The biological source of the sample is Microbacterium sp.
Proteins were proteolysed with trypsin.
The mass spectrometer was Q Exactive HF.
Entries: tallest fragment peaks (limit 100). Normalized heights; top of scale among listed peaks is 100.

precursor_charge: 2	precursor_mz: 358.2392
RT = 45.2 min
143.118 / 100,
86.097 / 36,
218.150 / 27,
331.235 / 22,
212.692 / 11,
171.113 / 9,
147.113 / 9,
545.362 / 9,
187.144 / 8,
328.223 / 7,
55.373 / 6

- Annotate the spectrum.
  y1 +K = 147.11 | y2 +A = 218.15 | y3 +L = 331.24 | y5 +TI = 545.36 | b2 +GI = 171.11 | a2 = 143.12 | internal-ITI = 328.22 | Imm-L/I = 86.10

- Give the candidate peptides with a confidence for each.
  GITILAK 99%

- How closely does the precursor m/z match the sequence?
  Computed m/z 358.2393, giving -0.2 ppm error.